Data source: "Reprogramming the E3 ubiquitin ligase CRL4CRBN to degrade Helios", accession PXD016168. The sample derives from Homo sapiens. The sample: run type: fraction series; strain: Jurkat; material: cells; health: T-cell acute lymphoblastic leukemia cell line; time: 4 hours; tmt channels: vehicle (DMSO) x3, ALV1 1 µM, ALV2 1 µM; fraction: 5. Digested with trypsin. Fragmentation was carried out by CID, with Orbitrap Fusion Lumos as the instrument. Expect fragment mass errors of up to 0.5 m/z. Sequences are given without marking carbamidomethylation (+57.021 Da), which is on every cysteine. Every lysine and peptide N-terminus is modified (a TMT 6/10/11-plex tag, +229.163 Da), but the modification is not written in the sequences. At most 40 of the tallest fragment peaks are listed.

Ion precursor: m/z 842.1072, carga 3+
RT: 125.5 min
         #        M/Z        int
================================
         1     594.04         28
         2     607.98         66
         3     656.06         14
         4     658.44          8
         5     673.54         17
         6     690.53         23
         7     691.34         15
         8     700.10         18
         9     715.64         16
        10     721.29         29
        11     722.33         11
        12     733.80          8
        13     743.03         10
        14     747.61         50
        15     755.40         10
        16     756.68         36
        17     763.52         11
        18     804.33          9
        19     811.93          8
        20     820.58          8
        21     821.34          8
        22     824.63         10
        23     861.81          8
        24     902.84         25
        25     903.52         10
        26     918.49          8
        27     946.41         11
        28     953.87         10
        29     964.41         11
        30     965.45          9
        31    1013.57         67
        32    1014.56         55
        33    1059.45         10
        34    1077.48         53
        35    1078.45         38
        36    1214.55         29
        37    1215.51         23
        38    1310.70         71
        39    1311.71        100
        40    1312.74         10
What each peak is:
656.06 y13++
700.10 b11++
721.29 b4
722.33 b4 iso1
756.68 b12++
824.63 y16++
902.84 y18++
946.41 b7-H2O
964.41 b7
1013.57 y10
1014.56 y10 iso1
1059.45 b8-H2O
1077.48 b8
1078.45 b8 iso1
1214.55 b9
1215.51 b9 iso1
1310.70 y13
1311.71 b10
1312.74 b10 iso1
First choice: DCTN(deam)GVSLHPSLPLLATASGQR - 95%
Chemical formula: C104[13C]4H179N30[15N]O36S | Precursor error: +1.7 ppm | Intensity explained: 65% | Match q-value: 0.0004 | Source protein: Telomerase Cajal body protein 1 (WRAP53, Q9BUR4)